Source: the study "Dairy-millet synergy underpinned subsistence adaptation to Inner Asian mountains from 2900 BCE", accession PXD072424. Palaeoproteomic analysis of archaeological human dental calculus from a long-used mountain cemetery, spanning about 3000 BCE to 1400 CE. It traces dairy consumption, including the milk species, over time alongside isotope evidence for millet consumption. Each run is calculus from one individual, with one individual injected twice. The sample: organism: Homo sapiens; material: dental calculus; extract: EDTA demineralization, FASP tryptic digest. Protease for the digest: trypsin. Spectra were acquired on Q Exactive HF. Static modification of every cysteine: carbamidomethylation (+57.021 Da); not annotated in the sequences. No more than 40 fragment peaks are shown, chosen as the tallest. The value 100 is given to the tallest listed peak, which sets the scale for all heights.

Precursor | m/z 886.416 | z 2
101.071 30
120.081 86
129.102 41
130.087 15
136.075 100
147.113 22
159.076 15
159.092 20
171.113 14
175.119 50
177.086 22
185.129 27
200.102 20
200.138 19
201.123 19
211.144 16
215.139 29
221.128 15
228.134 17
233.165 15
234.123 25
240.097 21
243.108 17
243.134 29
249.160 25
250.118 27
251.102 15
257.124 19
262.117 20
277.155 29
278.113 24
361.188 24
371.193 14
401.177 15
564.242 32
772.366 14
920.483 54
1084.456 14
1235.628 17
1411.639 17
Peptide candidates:
* LEQQSWFLSAQNYSA, moderate
Peak annotations:
- 101.071: immonium Q
- 120.081: immonium F
- 136.075: immonium Y
- 159.076: y_2-H2O
- 159.092: immonium W
- 177.086: y_2
- 215.139: a_2
- 243.134: b_2
- 371.193: b_3
- 401.177: int SAQN
- 564.242: y_5-H2O
- 772.366: b_6